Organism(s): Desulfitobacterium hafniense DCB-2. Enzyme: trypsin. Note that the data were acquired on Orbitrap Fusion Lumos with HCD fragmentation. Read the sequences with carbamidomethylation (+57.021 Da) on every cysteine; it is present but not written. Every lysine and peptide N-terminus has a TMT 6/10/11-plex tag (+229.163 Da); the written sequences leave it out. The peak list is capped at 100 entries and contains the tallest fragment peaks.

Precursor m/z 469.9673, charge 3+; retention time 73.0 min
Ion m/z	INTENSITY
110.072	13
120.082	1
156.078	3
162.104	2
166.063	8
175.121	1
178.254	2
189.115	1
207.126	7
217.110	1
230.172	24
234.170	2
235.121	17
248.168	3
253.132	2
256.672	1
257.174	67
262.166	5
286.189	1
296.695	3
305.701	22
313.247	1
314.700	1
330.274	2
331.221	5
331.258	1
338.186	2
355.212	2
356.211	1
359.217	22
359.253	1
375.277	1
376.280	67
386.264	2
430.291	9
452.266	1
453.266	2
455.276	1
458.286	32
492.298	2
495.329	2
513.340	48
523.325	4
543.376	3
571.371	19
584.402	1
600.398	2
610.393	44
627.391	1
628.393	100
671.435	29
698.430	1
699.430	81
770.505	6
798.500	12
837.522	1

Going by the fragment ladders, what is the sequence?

The 3+ precursor at m/z 469.9673 corresponds to a neutral mass of 1406.880 Da.

y ions: C-terminus first, starting mass water plus a proton (19.018):
y1 376.280: +357.262 = K(+229.16)
y2 513.340: +137.060 = H
y3 610.393: +97.053 = P
y ion 837.522: +227.129 = maybe A + R, or L/I + N, or Q + V; order not shown
End of the y ladder to MH+: 570.37 = an open gap

Take a proton (1.007) as the start and read the b series from the N-terminus:
b1 359.217: +358.210 = E with the terminal +229.16
b2 458.286: +99.069 = V
b3 571.371: +113.085 = L/I
b4 628.393: +57.022 = G
b5 699.430: +71.037 = A
b6 798.500: +99.070 = V
Subtract the last b ion from the whole peptide (MH+, less water): 591.38 = an open gap

matched_peptide = EVLGAVPHK; calculated_mass = 1406.865 Da. The masses do not tell L from I, so that choice is not read from the ladders.

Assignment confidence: confident
Peak annotations: y1 376.28, y2 513.34, y2 2+ 257.17, y3 610.39, y3 2+ 305.70, y6 837.52, b1 359.22, b2 458.29, b3 571.37, b4 628.39, b5 699.43, b6 798.50, y1-NH3 359.25, y2-H2O 495.33, a1 331.22, a2 430.29, a3 543.38, a4 600.40, a5 671.44, a6 770.51, internal-PH-CO 207.13, internal-PH 235.12, imm(H) 110.07, cleaved tag 230.17